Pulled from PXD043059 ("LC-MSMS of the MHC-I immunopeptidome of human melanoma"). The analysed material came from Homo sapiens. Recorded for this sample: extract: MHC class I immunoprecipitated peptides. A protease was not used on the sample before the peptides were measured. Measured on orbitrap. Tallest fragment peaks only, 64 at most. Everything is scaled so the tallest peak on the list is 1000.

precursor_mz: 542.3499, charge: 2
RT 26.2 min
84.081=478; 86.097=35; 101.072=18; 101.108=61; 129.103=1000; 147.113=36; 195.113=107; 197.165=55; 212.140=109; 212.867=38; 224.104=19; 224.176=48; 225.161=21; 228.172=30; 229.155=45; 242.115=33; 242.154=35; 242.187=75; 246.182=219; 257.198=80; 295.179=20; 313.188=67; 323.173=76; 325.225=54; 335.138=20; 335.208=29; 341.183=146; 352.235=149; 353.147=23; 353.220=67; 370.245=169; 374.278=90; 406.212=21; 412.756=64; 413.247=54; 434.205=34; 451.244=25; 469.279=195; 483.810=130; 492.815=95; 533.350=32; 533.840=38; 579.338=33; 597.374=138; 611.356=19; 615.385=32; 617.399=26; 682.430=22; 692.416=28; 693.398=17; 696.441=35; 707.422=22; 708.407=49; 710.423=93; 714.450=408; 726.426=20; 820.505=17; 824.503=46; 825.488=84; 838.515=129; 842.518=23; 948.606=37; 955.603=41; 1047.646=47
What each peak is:
- y2, 246.182
- y3, 374.278
- y6, 617.399
- y7, 714.450
- y8, 842.518
- y9, 955.603
- b2, 242.187
- b3, 370.245
- b6, 611.356
- b7, 710.423
- b8, 838.515
- b9++, 483.810
- y2-H2O, 228.172
- y2-NH3, 229.155
- y7-H2O, 696.441
- y8-H2O, 824.503
- y8-NH3, 825.488
- y8-H2O++, 412.756
- y8-NH3++, 413.247
- b2-H2O, 224.176
- b2-NH3, 225.161
- b3-H2O, 352.235
- b3-NH3, 353.220
- b7-H2O, 692.416
- b7-NH3, 693.398
- b8-H2O, 820.505
- b9-H2O, 948.606
- a1, 101.108
- a7, 682.430
- prec-H2O++, 533.350
- prec-NH3++, 533.840
- int(PGS-H2O), 224.104
- int(PGS), 242.115
- int(KK), 257.198
- int(PGSV), 341.183
- int(PGSVK), 469.279
- int(PGSVKK), 597.374
- K-NH3 immonium, 84.081
- L/I immonium, 86.097
- Q immonium, 101.072
Best match: KLQPGSVKKV (prob. 99%)
PTMs: none
Formula: C49H90N14O13
Monoisotopic mass: 1082.6812 Da
Error: +3.8 ppm
Intensity explained: 63%
Bonds covered: 8 of 9
Protein match: Calponin-3 (CNN3, Q15417)
Protein's organism: Homo sapiens
Neutral mass: 1082.685 Da